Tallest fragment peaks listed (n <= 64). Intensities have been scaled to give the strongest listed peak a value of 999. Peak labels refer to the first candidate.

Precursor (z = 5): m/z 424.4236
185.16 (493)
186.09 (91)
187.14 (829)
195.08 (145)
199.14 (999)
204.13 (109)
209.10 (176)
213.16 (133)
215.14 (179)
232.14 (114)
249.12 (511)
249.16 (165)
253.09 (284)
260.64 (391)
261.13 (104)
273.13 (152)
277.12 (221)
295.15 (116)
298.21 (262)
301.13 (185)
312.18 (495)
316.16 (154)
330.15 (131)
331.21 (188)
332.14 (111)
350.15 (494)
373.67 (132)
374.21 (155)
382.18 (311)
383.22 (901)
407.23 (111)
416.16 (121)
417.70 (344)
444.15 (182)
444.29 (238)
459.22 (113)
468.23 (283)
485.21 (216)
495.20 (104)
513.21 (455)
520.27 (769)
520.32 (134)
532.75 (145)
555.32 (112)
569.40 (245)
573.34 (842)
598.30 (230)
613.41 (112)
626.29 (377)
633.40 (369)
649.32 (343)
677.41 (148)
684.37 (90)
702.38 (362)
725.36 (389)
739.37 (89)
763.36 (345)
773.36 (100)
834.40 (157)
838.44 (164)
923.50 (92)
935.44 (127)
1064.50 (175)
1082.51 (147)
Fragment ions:
312.18: y2 +HR
383.22: y3 +A
520.27: y4 +H
260.64: y4++
649.32: y5 +E
763.36: y6 +N
382.18: y6++
834.40: y7 +A
417.70: y7++
935.44: y8 +T
468.23: y8++
1082.51: y9 +F
598.30: y10++ +I
199.14: b2 +VV
298.21: b3 +V
923.50: b8
295.15: y2-NH3
316.16: y5-H2O++
373.67: y6-NH3++
459.22: y8-H2O++
1064.50: y9-H2O
532.75: y9-H2O++
185.16: internal VL-CO
209.10: internal HA
213.16: internal VL
249.12: internal FT
253.09: internal DH
273.13: internal HY-CO
301.13: internal HY
350.15: internal PDH
416.16: internal DHY
513.21: internal PDHY
626.29: internal PDHYI
773.36: internal PDHYIF
Ranked matches:
1. VVVLPDHYIFTANEHAHR (confidence 99%)
Modified residues: none | Theoretical neutral mass: 2117.0807 Da | Backbone bonds with an ion: 11 of 17 | Source protein: 3-isopropylmalate dehydratase, large subunit, putative (CT0614, Q8KER8) | Measured neutral mass: 2117.082 Da | Stretches of unproven order: L4-Y8, H17-R18

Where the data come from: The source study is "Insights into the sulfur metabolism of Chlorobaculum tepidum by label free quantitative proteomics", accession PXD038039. Derived from Chlorobaculum tepidum TLS. Sample conditions: material: whole cell lysate; time: 20 hours post incubation. For digestion, trypsin was used. The experiment used HCD for fragmentation.